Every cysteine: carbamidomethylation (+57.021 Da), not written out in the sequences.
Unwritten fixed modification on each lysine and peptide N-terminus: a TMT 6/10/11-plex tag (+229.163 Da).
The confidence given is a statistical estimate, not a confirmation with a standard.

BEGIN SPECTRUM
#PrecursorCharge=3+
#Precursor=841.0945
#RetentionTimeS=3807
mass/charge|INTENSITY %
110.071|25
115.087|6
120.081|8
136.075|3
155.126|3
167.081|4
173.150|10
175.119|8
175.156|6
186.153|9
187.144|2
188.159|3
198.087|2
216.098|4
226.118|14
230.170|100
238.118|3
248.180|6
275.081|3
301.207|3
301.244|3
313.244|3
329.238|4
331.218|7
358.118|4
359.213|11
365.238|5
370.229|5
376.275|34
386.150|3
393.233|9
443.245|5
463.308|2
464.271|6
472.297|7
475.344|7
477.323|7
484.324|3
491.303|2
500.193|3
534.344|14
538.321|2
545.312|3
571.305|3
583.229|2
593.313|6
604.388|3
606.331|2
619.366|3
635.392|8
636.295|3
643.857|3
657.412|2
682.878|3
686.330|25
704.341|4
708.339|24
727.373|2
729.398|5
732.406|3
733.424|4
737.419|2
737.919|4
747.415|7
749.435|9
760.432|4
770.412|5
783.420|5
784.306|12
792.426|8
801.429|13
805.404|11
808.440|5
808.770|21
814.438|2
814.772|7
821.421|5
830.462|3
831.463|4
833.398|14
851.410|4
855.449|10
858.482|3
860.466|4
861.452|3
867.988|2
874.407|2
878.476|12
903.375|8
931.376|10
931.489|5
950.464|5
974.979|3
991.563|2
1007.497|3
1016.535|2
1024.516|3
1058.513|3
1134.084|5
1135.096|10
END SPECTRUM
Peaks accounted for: 376.275 [y1] | 475.344 [y2] | 604.388 [y3] | 733.424 [y4] | 393.233 [b1] | 464.271 [b2] | 593.313 [b3] | 708.339 [b4] | 821.421 [b5] | 950.464 [b6] | 1007.497 [b7] | 682.878 [b8^2] | 931.489 [y6-98] | 737.419 [y9-98^2] | 858.482 [y11-98^2] | 974.979 [b13-98^2] | 1024.516 [b14-98^2] | 365.238 [a1] | 808.440 [precursor-98^3] | 136.075 [Imm-Y] | 230.170 [tag ion] | 737.919 [y9-98^2 isotope]
Leading candidate: YAEDIEGKQS[+79.9663]EEEVK 99%
PTMs: phosphorylation on S10
Chemical formula: C98[13C]12H177N21[15N]3O40P
Theoretical neutral mass: 2520.2605 Da
Organism: Homo sapiens

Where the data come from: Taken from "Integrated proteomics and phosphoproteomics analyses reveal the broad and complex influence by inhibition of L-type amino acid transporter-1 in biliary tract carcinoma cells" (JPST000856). Origin (species): Homo sapiens. The sample: strain: HuCCT1; material: biliary tract cancer cells; extract: IMAC phosphopeptide enrichment. Protein digestion was performed with trypsin. Recorded on Q Exactive.